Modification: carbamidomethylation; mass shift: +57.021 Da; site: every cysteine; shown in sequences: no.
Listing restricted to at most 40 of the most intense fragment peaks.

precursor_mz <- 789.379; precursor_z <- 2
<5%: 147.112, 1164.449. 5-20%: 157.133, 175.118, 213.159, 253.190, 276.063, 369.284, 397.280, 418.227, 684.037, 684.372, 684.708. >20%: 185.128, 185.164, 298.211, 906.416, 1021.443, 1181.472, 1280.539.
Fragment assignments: 147.112 [y1], 157.133 [a2], 185.128 [b2], 185.164 [int(LV-CO)], 213.159 [int(LV)], 276.063 [int(CD)], 298.211 [b3], 369.284 [a4], 397.280 [b4], 418.227 [y4], 906.416 [y8], 1021.443 [y9], 1164.449 [y10-NH3], 1181.472 [y10], 1280.539 [y11]
Suggested sequence: LALVCDPFEDAAEK
Confidence: 0.99
Modified residues: only the fixed ones
Elemental formula: C69H108N16O24S
Theoretical neutral mass: 1576.7443 Da
Matched intensity: 91%
Backbone bonds with an ion: 7 of 13
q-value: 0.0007
Order not shown by the fragments: L1-A2, P7-D10, A11-E13

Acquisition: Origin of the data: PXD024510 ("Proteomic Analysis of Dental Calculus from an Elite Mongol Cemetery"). Sample details: organism: Homo sapiens; material: dental calculus (archaeological); extract: SP3 protein extraction, trypsin digest. Proteolysis: trypsin. The spectra were recorded on Q Exactive.